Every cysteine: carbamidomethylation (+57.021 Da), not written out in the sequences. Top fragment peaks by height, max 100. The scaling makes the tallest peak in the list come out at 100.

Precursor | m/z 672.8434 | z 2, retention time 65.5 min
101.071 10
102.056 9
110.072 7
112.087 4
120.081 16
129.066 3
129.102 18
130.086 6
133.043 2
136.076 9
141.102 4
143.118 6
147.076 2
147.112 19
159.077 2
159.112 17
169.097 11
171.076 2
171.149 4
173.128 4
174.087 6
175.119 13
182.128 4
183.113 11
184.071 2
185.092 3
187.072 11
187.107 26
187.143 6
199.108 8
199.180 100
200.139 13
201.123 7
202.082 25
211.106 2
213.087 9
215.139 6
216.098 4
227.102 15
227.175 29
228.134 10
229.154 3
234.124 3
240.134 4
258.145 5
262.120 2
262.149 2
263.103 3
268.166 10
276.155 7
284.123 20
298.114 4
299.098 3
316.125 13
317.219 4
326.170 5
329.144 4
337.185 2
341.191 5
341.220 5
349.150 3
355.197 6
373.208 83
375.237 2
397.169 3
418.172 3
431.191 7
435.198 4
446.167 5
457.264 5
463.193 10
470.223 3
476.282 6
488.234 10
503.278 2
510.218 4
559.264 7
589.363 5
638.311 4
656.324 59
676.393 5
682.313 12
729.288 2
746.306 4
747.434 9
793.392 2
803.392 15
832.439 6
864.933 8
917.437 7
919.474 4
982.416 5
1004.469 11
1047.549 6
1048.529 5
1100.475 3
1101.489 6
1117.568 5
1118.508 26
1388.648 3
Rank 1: LINSNFPADPEK
Assignment confidence: 99%
Modifications: none | Calculated monoisotopic mass: 1343.6721 Da | Precursor error: +0.1 ppm | Protein: S-formylglutathione hydrolase (esd, Q567K2) | Residues: 131-142 | Protein's organism: Danio rerio | Stretches of unproven order: P7-A8
Annotation:
- y1, 147.112
- y2, 276.155
- y3, 373.208
- y4, 488.234
- y6, 656.324
- y7, 803.392
- y8, 917.437
- y9, 1004.469
- y10, 1118.508
- b2, 227.175
- b3, 341.220
- y1-H2O, 129.102
- y1-NH3, 130.086
- y2-H2O, 258.145
- y3-H2O, 355.197
- y4-H2O, 470.223
- y6-H2O, 638.311
- y10-NH3, 1101.489
- a2, 199.180
- internal-PA-CO, 141.102
- internal-AD-CO, 159.077
- internal-PA, 169.097
- internal-NS-CO, 174.087
- internal-NS-H2O, 184.071
- internal-DP-CO, 185.092
- internal-AD, 187.072
- internal-PE-CO, 199.108
- internal-IN-CO, 200.139
- internal-NS, 202.082
- internal-DP, 213.087
- internal-PE, 227.102
- internal-IN, 228.134
- internal-NF-CO, 234.124
- internal-NF, 262.120
- internal-PAD, 284.123
- internal-NSN-H2O, 298.114
- internal-NSN, 316.125
- internal-SNF, 349.150
- internal-FPAD, 431.191
- internal-NSNF, 463.193
- internal-PADPE, 510.218
- immonium E, 102.056
- immonium F, 120.081
Probably mixed in: VSVPSRPEDQGDASLTISR (3+), giving y1 175.119, b2 187.107, y2 262.149, y3 375.237, y4 476.282, y5 589.363, y6 676.393, y7 747.434

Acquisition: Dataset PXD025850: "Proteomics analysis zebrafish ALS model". The material is from Danio rerio. Experimental condition: material: whole larvae; time: 6 days post fertilization. Proteins were cut into peptides with trypsin. Spectra from Q Exactive.